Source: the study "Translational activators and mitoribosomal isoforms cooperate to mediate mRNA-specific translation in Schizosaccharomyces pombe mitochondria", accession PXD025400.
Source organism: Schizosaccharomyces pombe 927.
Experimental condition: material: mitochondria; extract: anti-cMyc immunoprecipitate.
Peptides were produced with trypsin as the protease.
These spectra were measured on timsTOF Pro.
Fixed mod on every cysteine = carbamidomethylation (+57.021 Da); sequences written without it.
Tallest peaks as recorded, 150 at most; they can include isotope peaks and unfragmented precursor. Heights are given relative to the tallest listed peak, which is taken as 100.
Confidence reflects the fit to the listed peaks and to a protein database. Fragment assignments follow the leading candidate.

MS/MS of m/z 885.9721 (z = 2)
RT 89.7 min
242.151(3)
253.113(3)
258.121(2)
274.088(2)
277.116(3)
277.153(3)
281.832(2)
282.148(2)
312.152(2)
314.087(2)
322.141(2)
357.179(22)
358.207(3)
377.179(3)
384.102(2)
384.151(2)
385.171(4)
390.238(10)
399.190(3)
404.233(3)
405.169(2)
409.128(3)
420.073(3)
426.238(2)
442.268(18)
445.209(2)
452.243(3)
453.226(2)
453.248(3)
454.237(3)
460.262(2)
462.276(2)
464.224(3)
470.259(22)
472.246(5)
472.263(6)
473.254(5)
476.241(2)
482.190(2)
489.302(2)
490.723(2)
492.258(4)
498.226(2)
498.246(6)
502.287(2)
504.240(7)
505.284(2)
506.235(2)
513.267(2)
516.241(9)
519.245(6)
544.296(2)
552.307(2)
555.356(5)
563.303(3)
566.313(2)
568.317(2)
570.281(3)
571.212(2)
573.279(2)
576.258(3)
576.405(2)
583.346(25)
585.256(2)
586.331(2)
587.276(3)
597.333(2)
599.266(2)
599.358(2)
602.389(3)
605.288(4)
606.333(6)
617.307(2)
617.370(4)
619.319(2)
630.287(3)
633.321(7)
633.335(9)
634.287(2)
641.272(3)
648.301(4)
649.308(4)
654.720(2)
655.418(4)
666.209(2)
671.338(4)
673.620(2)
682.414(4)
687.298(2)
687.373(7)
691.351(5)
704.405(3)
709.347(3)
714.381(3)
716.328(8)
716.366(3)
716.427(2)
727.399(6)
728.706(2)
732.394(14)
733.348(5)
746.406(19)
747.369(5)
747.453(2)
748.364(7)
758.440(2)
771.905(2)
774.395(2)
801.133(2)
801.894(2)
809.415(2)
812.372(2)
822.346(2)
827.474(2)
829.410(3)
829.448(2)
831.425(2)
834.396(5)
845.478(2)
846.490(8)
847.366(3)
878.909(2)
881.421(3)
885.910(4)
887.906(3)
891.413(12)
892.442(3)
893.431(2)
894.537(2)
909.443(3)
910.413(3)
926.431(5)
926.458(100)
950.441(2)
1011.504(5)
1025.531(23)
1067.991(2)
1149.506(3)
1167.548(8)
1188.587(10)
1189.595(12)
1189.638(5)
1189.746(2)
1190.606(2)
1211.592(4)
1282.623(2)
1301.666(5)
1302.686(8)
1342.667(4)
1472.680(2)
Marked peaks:
mz,ion
504.240,y4+
716.328,y6+ +PD
829.410,y7+ +L
926.458,y8+ +P
1025.531,y9+ +V
513.267,y9++
1188.587,y10+ +Y
1301.666,y11+ +I
771.905,y13++ +QL
357.179,b3+ +LDQ
470.259,b4+ +L
583.346,b5+ +I
746.406,b6+ +Y
845.478,b7+ +V
812.372,y7-NH3+
909.443,y8-NH3+
452.243,b4-H2O+
453.226,b4-NH3+
566.313,b5-NH3+
827.474,b7-H2O+
442.268,a4+
242.151,int. QL
277.153,int. IY
390.238,int. LIY
1189.595,y10+ isotope
1190.606,y10+ 2nd isotope
Likeliest peptide: LDQLIYVPLPDEEAR 99%
Modified residues: none
Molecular formula: C80H127N19O26
Error: +5.5 ppm
Matched intensity: 43%
Taxon: Schizosaccharomyces pombe
Observed mass: 1769.930 Da
Apparently also in the isolation window: EVASFAQFGSDLDAGTR, charge 2, m/z 885.92; its peaks: b7+ 733.348, y7+ 747.369, y8+ 834.396, y9+ 891.413